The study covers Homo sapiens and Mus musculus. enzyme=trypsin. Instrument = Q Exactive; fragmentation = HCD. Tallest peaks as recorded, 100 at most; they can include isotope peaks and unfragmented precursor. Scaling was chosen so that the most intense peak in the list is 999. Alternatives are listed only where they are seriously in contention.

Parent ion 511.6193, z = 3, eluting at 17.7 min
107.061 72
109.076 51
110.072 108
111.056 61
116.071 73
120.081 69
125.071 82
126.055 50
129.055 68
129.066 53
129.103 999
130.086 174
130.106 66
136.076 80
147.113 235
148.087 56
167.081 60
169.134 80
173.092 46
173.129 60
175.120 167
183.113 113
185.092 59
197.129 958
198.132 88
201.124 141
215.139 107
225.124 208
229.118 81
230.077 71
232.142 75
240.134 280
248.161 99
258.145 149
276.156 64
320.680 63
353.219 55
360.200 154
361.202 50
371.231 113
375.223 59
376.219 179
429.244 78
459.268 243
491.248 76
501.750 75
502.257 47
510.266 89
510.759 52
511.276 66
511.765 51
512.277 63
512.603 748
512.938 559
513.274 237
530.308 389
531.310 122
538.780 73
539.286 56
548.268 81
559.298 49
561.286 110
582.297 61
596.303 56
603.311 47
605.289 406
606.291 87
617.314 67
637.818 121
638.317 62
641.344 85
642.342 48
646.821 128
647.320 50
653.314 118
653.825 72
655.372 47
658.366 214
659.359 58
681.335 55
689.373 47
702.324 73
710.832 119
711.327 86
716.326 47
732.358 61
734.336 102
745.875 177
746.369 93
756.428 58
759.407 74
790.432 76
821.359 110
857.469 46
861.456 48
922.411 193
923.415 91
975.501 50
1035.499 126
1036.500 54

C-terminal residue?
Arginine (R)

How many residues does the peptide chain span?
Its length is 14 residues.

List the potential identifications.
KIQTTTTTQAVQGR
Chance of being right: 99%

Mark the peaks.
* 175.120 = y1
* 232.142 = y2
* 353.219 = b3-NH3
* 360.200 = y3
* 361.202 = y3 isotope
* 429.244 = b8-H2O++
* 459.268 = y4
* 530.308 = y5
* 531.310 = y5 isotope
* 637.818 = y12-NH3++
* 638.317 = y12-NH3++ isotope
* 641.344 = y6-NH3
* 642.342 = y6-NH3 isotope
* 655.372 = b6-H2O
* 658.366 = y6
* 756.428 = b7-H2O
* 759.407 = y7
* 857.469 = b8-H2O